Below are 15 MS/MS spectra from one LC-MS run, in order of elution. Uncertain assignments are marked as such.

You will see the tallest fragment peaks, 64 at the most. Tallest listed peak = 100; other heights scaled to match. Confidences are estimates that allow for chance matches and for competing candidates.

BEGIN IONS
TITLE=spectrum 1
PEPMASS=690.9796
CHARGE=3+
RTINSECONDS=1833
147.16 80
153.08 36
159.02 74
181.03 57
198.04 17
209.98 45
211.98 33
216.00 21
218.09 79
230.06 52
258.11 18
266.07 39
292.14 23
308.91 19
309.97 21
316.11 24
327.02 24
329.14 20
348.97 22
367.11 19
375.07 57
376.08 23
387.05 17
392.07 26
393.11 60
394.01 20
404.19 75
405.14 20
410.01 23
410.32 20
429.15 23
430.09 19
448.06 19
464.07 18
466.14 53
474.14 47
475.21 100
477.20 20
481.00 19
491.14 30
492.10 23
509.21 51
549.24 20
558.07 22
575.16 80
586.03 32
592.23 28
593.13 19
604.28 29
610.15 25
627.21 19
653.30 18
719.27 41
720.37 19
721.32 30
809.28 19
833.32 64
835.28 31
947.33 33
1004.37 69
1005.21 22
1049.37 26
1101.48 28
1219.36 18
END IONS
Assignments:
147.16 → y1+
218.09 → y2+
404.19 → y3+
475.21 → y4+
604.28 → y5+
719.27 → y6+
833.32 → y7+
947.33 → y8+
474.14 → y8++
1004.37 → y9+
1219.36 → y11+
181.03 → b1+
410.01 → b3+
509.21 → b4+
477.20 → b8++
292.14 → b2-NH3+
392.07 → b3-H2O+
393.11 → b3-NH3+
491.14 → b4-H2O+
592.23 → b5-H2O+
721.32 → b6-NH3+
835.28 → b7-NH3+
153.08 → a1+
610.15 → b5+ or y11++
159.02 → W immonium
394.01 → b3-NH3+ isotope
405.14 → y3+ isotope
720.37 → y6+ isotope
1005.21 → y9+ isotope
Sequence: (+43.01)-HQTVTQNTNGNNDEAWAK
Confidence: high, 85%
Elemental formula: C84H127N29O33 | Precursor mass error: +0.9 ppm | Share of listed intensity explained: 56% | Order not shown by the fragments: Q2-T3, T5-N7

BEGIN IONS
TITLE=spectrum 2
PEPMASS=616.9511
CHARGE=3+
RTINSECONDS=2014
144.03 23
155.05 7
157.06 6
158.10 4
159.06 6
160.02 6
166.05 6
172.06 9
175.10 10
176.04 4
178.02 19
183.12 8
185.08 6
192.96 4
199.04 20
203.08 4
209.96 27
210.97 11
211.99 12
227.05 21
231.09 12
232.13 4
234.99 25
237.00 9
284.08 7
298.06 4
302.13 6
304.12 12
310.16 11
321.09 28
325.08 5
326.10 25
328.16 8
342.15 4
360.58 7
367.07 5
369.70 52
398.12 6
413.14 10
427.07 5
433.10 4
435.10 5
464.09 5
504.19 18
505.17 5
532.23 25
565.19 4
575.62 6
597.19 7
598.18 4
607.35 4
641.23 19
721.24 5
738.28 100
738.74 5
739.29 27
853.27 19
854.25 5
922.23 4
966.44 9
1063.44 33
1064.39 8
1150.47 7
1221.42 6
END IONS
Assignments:
175.10 → y1+
304.12 → y2+
504.19 → y4+
641.23 → y5+
321.09 → y5++
738.28 → y6+
369.70 → y6++
853.27 → y7+
966.44 → y8+
1063.44 → y9+
532.23 → y9++
1150.47 → y10+
1221.42 → y11+
172.06 → b2+
398.12 → b4+
157.06 → y1-H2O+
721.24 → y6-NH3+
144.03 → a2+
505.17 → y4+ isotope
854.25 → y7+ isotope
1064.39 → y9+ isotope
Sequence: (+57.02)-GGPETEASPLDPHAEER
Confidence: moderate, 70%

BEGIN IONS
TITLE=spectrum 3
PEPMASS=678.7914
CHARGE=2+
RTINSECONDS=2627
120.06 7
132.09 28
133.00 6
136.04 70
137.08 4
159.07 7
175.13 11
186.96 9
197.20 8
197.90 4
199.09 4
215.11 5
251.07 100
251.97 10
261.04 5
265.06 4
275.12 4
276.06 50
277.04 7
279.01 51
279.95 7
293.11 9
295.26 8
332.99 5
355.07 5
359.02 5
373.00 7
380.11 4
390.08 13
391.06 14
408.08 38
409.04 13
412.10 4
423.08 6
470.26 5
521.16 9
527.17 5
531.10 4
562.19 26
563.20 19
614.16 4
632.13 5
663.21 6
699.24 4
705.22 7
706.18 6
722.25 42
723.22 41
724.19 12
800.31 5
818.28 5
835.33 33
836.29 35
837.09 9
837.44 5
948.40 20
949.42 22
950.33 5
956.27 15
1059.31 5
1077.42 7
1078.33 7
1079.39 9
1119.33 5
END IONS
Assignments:
175.13 → y1+
276.06 → y2+
391.06 → y3+
563.20 → y5+
723.22 → y6+
836.29 → y7+
949.42 → y8+
1078.33 → y9+
279.01 → b2+
408.08 → b3+
521.16 → b4+
705.22 → y6-H2O+
818.28 → y7-H2O+
261.04 → b2-H2O+
390.08 → b3-H2O+
948.40 → b8-H2O+
251.07 → a2+
380.11 → a3+
136.04 → Y immonium
409.04 → b3+ isotope
724.19 → y6+ isotope
837.09 → y7+ isotope
950.33 → y8+ isotope
Sequence: DYELLC(+57.02)GDN(+0.98)TR
Confidence: very high, 98%
Elemental formula: C55H85N15O23S | Precursor mass error: +1.4 ppm | Share of listed intensity explained: 61% | Order not shown by the fragments: D1-Y2, G7-D8

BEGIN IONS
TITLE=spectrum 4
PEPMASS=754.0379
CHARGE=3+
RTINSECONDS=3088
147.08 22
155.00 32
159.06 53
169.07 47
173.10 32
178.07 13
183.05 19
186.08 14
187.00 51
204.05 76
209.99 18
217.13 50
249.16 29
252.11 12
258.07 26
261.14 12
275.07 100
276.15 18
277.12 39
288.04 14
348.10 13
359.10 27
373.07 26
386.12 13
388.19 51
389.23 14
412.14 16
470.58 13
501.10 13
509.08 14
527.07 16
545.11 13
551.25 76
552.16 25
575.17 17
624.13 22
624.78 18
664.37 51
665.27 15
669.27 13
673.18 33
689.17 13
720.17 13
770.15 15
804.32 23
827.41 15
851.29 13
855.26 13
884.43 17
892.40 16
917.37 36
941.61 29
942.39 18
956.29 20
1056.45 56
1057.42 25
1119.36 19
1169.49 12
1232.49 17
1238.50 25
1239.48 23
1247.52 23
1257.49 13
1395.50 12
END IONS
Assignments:
147.08 → y1+
204.05 → y2+
275.07 → y3+
388.19 → y4+
551.25 → y5+
664.37 → y6+
827.41 → y7+
884.43 → y8+
1056.45 → y10+
1169.49 → y11+
851.29 → y16++
689.17 → b13++
855.26 → b16++
186.08 → y2-H2O+
258.07 → y3-NH3+
412.14 → b4-H2O+
217.13 → a2+
187.00 → b3++ or y2-NH3+
373.07 → b3+ or b7++
389.23 → y4+ isotope
552.16 → y5+ isotope
665.27 → y6+ isotope
Sequence: IMKGEADAM(+57.02)SLDGGYLYIAGK
Confidence: low, 40%
Not ruled out: (+57.02)-IMKGEADAMSLDGGYLYIAGK [very low, 10%]; IM(+57.02)KGEADAMSLDGGYLYIAGK [very low, 10%]; IMKGEAD(+57.02)AMSLDGGYLYIAGK [very low, 5%]
Same sequence; the site is what is uncertain.

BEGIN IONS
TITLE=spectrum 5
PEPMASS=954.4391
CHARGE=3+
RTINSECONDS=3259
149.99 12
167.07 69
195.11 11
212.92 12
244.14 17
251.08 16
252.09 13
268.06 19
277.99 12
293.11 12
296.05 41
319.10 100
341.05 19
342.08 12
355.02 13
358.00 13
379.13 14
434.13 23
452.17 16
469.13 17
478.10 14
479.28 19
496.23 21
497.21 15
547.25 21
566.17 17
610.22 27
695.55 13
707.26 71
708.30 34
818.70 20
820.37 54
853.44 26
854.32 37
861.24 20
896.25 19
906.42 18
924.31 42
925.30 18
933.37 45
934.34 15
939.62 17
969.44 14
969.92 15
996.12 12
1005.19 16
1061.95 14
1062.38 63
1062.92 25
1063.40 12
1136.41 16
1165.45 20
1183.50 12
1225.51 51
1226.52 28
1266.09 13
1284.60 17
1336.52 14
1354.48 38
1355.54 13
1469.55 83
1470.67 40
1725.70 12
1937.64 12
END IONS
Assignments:
319.10 → y3+
434.13 → y4+
547.25 → y5+
707.26 → y6+
820.37 → y7+
933.37 → y8+
1062.38 → y9+
1225.51 → y10+
1354.48 → y11+
1469.55 → y12+
1725.70 → y14+
969.92 → y16++
1005.19 → y17++
1061.95 → y18++
1183.50 → y20++
296.05 → b2+
496.23 → b4+
610.22 → b5+
853.44 → b7+
924.31 → b8+
1136.41 → b10+
818.70 → b14++
244.14 → y2-H2O+
1336.52 → y11-H2O+
854.32 → y14-H2O++
996.12 → y17-H2O++
277.99 → b2-H2O+
379.13 → b3-H2O+
478.10 → b4-H2O+
906.42 → b8-H2O+
167.07 → a1+
268.06 → a2+
708.30 → y6+ isotope
925.30 → b8+ isotope
934.34 → y8+ isotope
1226.52 → y10+ isotope
1355.54 → y11+ isotope
1470.67 → y12+ isotope
Sequence: H(+57.02)TTVNENAPDQKDEYELLC(+57.02)LDGSR
Confidence: low, 60%
Not ruled out: (+57.02)-HTTVNENAPDQKDEYELLC(+57.02)LDGSR [very low, 30%]
Same sequence; the site is what is uncertain.

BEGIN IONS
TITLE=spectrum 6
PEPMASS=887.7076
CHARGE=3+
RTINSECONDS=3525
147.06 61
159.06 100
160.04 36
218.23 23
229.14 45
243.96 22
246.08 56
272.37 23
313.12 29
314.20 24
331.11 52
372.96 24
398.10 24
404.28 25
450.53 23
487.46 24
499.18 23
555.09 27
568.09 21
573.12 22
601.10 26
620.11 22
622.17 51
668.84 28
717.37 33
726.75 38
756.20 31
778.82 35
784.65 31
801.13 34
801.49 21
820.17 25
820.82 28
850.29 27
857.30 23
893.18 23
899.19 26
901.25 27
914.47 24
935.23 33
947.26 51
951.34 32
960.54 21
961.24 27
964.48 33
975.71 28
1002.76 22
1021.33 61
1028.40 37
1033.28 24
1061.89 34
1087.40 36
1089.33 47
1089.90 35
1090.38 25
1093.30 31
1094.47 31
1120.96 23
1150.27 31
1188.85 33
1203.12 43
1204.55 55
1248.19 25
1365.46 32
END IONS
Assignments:
147.06 → y1+
218.23 → y2+
246.08 → y4++
620.11 → y5+
850.29 → y7+
964.48 → y8+
1093.30 → y9+
899.19 → y15++
243.96 → b1+
622.17 → b5+
784.65 → b14++
1021.33 → b18++
313.12 → b2-H2O+ or y3-H2O+
331.11 → b2+ or y3+
159.06 → W immonium
Sequence: (+57.02)-WSGFSDGAIEC(+57.02)ETAENTEEC(+57.02)IAK
Confidence: very low, 35%

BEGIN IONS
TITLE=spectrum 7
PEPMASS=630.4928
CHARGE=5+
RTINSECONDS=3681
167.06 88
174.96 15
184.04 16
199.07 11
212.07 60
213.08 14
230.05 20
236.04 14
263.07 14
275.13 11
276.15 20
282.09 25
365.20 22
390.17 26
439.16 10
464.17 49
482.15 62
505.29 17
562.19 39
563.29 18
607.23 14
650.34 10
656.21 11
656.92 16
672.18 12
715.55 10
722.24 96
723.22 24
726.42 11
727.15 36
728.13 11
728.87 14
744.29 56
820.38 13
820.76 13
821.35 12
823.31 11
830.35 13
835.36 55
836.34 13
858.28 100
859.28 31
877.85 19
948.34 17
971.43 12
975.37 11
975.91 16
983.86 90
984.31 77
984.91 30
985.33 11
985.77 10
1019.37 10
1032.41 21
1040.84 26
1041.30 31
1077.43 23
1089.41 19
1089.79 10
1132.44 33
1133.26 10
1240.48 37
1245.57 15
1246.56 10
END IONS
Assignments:
174.96 → y1+
276.15 → y2+
390.17 → y3+
505.29 → y4+
562.19 → y5+
722.24 → y6+
835.36 → y7+
948.34 → y8+
1077.43 → y9+
1240.48 → y10+
820.76 → y13++
877.85 → y14++
983.86 → y16++
1041.30 → y17++
1089.41 → y18++
282.09 → b2+
482.15 → b4+
744.29 → b6+
858.28 → b7+
971.43 → b8+
365.20 → b3-H2O+
464.17 → b4-H2O+
167.06 → a1+
830.35 → a7+
563.29 → y5+ isotope
723.22 → y6+ isotope
836.34 → y7+ isotope
859.28 → b7+ isotope
Sequence: (+57.02)-HSTVFDNLPNPDDRKDYELLC(+57.02)GDNTR
Confidence: low, 55%
Not ruled out: H(+57.02)STVFDNLPNPDDRKDYELLC(+57.02)GDNTR [very low, 20%]
Same sequence; the site is what is uncertain.

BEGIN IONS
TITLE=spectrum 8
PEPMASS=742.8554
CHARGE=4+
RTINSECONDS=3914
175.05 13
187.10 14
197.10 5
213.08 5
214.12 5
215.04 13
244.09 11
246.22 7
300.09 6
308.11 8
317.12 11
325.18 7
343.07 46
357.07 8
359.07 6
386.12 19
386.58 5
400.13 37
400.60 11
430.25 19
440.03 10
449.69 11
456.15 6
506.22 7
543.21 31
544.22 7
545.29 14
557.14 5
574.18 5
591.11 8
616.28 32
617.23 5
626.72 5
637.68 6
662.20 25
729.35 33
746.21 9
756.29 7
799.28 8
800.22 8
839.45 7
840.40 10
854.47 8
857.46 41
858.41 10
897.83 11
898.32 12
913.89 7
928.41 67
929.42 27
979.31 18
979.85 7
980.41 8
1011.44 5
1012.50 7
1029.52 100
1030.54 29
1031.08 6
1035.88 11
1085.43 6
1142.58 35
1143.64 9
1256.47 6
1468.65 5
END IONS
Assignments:
175.05 → y1+
246.22 → y2+
317.12 → y3+
543.21 → y5+
746.21 → y13++
854.47 → y15++
897.83 → y16++
979.31 → y17++
1035.88 → y18++
1085.43 → y19++
591.11 → b4+
662.20 → b5+
799.28 → b6+
400.13 → b6++
898.32 → b7+
449.69 → b7++
1011.44 → b8+
506.22 → b8++
300.09 → y3-NH3+
1256.47 → y11-NH3+
574.18 → b4-NH3+
839.45 → b14-H2O++
544.22 → y5+ isotope
Sequence: (+43.01)-FREDAHVLYSSEAFPTNFRDPEAAR
Confidence: moderate, 65%

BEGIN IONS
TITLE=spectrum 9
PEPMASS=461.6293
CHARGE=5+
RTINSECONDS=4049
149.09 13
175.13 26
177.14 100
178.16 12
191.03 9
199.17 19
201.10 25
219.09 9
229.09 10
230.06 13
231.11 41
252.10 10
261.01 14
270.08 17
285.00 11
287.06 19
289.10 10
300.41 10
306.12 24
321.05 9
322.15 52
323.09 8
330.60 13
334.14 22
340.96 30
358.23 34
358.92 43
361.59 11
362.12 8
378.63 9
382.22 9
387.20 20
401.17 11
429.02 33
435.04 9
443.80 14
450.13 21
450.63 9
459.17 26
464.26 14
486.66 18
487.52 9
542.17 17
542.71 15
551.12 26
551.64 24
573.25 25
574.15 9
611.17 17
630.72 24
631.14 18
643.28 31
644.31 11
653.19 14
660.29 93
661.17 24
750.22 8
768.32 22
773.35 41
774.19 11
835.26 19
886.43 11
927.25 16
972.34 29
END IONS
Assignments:
175.13 → y1+
322.15 → y2+
459.17 → y3+
230.06 → y3++
573.25 → y4+
287.06 → y4++
660.29 → y5+
330.60 → y5++
773.35 → y6+
387.20 → y6++
886.43 → y7+
443.80 → y7++
334.14 → b2+
835.26 → b6+
972.34 → b7+
486.66 → b7++
653.19 → b10++
643.28 → y5-NH3+
177.14 → a1+
306.12 → a2+
574.15 → y4+ isotope
644.31 → y5-NH3+ isotope
661.17 → y5+ isotope
774.19 → y6+ isotope
Sequence: (+57.02)-FETDREHFADLLLSNHFR
Confidence: moderate, 70%

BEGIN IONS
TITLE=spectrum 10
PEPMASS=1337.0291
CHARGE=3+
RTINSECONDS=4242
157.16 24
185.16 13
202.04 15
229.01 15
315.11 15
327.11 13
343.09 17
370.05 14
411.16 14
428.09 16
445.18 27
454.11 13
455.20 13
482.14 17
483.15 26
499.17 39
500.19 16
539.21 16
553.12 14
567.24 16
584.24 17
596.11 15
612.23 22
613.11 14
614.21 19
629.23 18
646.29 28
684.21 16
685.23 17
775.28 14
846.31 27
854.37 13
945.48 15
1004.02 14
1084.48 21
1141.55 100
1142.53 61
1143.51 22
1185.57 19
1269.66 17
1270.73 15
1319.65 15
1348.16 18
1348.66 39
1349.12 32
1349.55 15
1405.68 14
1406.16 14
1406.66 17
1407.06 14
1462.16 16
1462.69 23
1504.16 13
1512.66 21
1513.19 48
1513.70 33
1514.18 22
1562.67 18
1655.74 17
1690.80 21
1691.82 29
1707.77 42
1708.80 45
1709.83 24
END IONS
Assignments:
499.17 → y4+
646.29 → y5+
775.28 → y6+
846.31 → y7+
945.48 → y8+
1141.55 → y10+
1269.66 → y11+
1707.77 → y15+
854.37 → y15++
1185.57 → y21++
1319.65 → y24++
1348.66 → y25++
1405.68 → y26++
1462.69 → y27++
1513.19 → y28++
1562.67 → y29++
1655.74 → y31++
185.16 → b2+
629.23 → b6+
483.15 → b5-NH3+
612.23 → b6-NH3+
1513.70 → a16+
482.14 → b5-H2O+ or y4-NH3+
1690.80 → y32++ or y15-NH3+
1142.53 → y10+ isotope
1270.73 → y11+ isotope
1708.80 → y15+ isotope
Sequence: AISNNEADAVTLDGGLVYEAGLKPNNLKPVVAEFH(+57.02)GTK
Confidence: moderate, 70%

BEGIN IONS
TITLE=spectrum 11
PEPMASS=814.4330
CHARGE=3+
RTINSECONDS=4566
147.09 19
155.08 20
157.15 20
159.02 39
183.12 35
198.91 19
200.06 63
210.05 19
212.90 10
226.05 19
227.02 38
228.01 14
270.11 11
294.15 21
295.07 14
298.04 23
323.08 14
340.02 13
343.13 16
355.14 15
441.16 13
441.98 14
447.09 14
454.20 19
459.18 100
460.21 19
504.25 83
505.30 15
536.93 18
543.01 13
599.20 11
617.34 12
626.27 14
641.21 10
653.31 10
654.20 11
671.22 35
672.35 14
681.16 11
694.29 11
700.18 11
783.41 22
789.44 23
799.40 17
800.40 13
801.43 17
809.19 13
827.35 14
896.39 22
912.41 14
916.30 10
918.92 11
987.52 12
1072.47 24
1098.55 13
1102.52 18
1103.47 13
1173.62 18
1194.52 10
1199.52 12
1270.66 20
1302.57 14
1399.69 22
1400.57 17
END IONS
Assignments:
147.09 → y1+
459.18 → y4+
671.22 → y6+
799.40 → y7+
912.41 → y8+
1098.55 → y9+
1199.52 → y10+
1270.66 → y11+
827.35 → y15++
157.15 → b1+
270.11 → b2+
626.27 → b5+
789.44 → b6+
1072.47 → b9+
536.93 → b9++
694.29 → b18+++
441.16 → y4-H2O+
653.31 → y6-H2O+
654.20 → y6-NH3+
159.02 → W immonium
460.21 → y4+ isotope
Sequence: (+43.01)-LLNNKYPDAVATWLKPDPSQK
Confidence: high, 85%
Elemental formula: C111H173N29O33 | Precursor mass error: +0.9 ppm | Share of listed intensity explained: 36% | Order not shown by the fragments: N3-K5, P7-A9, P16-D17, S19-Q20

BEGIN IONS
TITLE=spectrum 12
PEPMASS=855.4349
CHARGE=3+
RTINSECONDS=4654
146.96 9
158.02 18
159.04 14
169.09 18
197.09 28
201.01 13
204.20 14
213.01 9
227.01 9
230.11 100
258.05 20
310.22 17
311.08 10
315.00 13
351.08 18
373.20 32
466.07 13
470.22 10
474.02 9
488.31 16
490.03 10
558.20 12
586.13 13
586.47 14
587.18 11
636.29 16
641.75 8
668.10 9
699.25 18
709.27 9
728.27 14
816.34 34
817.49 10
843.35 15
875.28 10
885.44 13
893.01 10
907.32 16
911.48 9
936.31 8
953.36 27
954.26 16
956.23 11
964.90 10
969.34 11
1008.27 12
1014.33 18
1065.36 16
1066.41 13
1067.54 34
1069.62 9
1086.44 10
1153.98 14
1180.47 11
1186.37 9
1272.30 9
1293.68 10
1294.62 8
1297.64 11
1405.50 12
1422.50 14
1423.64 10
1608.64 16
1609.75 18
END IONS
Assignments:
146.96 → y1+
204.20 → y2+
351.08 → y3+
488.31 → y4+
816.34 → y7+
953.36 → y8+
1067.54 → y9+
1180.47 → y10+
1293.68 → y11+
1422.50 → y12+
1608.64 → y13+
1153.98 → y20++
258.05 → b2+
315.00 → b3+
843.35 → b8+
636.29 → b11++
875.28 → b15++
470.22 → y4-H2O+
728.27 → y6-NH3+
936.31 → y8-NH3+
230.11 → a2+
817.49 → y7+ isotope
954.26 → y8+ isotope
1294.62 → y11+ isotope
1423.64 → y12+ isotope
1609.75 → y13+ isotope
Sequence: (+57.02)-TVGGKEDVIWELLNHAQEHFGK
Confidence: moderate, 65%

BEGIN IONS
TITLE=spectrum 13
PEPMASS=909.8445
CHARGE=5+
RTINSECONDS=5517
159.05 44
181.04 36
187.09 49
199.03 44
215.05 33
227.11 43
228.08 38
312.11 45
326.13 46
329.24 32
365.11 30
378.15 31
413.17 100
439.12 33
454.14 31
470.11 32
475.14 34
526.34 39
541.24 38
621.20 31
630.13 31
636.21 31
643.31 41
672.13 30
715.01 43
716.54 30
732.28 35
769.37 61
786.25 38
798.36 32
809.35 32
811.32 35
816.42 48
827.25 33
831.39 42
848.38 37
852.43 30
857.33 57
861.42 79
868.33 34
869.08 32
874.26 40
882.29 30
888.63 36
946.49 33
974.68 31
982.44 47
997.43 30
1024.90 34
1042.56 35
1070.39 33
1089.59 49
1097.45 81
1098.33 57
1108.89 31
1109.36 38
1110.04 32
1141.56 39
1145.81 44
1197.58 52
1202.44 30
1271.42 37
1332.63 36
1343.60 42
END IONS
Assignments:
541.24 → y4+
769.37 → y6+
868.33 → y7+
982.44 → y8+
1097.45 → y9+
1343.60 → y11+
816.42 → b8+
1042.56 → b10+
1141.56 → b11+
199.03 → b2-H2O+
312.11 → b3-H2O+
413.17 → b4-H2O+
798.36 → b8-H2O+
159.05 → W immonium
1098.33 → y9+ isotope
Sequence: DTLTISGKPEVTC(+57.02)VVVDVGQDDPEVQFSWFVDNVEVH(+57.02)TAR
Confidence: very low, 35%

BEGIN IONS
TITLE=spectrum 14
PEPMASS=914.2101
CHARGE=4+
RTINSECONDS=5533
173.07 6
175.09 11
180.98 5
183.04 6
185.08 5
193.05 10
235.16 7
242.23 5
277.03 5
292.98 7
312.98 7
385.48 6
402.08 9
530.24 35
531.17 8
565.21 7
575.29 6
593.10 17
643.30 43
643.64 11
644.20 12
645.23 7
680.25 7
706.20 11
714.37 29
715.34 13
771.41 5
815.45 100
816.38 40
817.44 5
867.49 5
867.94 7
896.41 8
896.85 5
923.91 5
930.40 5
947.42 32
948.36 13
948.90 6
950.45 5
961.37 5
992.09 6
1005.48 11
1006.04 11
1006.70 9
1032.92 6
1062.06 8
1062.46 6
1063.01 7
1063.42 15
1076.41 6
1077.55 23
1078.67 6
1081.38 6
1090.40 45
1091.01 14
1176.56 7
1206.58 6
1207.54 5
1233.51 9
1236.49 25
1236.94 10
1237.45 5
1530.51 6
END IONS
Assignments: no ion series assigned
Sequence: none found

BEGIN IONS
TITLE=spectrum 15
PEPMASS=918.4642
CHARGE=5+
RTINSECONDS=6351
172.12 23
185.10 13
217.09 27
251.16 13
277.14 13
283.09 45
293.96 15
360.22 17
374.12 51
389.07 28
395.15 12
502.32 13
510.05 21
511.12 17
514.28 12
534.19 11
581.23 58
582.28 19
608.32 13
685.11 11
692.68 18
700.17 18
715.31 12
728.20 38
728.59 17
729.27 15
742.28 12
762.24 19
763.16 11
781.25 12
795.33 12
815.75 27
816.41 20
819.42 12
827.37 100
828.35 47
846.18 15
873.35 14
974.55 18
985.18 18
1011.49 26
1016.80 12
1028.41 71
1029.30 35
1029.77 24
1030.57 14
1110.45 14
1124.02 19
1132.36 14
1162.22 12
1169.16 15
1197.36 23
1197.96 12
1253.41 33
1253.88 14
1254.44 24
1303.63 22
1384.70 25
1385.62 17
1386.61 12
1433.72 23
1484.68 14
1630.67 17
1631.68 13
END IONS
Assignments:
1028.41 → y8+
1384.70 → y11+
1630.67 → y13+
1253.41 → y20++
1303.63 → y21++
1433.72 → y23++
395.15 → b3+
510.05 → b4+
581.23 → b5+
728.20 → b6+
827.37 → b7+
293.96 → b2+ or y2-H2O+
742.28 → y12++ or b13++
1011.49 → y8-NH3+ or y16++
1197.36 → y19++ or y29-H2O+++
582.28 → b5+ isotope
828.35 → b7+ isotope
1029.30 → y8+ isotope
1385.62 → y11+ isotope
1631.68 → y13+ isotope
Sequence: (+43.01)-LHTDAFVPGQPFELQFLVLENEYQVFVNNKPIC(+57.02)QFAHR
Confidence: low, 40%

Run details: Enzymatic digestion was performed using trypsin. Fragment ions were generated by HCD. The fragment scans are low resolution (about ±0.5 m/z).